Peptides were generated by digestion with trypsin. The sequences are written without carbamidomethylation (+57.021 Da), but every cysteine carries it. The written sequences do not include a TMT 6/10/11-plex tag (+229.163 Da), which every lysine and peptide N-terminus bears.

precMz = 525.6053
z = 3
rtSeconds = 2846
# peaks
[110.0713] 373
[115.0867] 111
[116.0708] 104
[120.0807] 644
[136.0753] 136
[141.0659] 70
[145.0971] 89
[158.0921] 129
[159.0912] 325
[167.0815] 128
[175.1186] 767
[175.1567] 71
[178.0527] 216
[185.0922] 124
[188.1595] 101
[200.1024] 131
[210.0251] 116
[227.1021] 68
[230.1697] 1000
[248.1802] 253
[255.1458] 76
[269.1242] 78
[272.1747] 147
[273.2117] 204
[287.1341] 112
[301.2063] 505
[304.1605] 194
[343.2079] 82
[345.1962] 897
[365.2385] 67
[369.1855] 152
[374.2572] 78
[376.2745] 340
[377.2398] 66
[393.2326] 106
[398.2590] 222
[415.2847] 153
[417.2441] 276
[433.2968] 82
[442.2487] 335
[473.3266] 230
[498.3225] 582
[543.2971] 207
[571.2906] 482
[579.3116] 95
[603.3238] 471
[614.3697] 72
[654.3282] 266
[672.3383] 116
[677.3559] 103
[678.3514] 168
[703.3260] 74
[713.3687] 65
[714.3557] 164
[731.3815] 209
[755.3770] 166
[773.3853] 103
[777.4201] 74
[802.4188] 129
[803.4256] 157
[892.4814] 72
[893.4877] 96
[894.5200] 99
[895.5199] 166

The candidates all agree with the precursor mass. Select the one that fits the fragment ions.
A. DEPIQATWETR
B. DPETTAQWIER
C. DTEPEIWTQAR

Choice B, DPETTAQWIER.

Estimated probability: 0.99
Fragment assignments: 175.12 is y1, 304.16 is y2, 417.24 is y3, 603.32 is y4, 731.38 is y5, 802.42 is y6, 345.20 is b1, 442.25 is b2, 571.29 is b3, 672.34 is b4, 773.39 is b5, 158.09 is y1-NH3, 287.13 is y2-NH3, 713.37 is y5-H2O, 714.36 is y5-NH3, 654.33 is b4-H2O, 755.38 is b5-H2O, 543.30 is a3, 200.10 is AQ internal, 227.10 is PE internal, 159.09 is immonium W, 230.17 is intact tag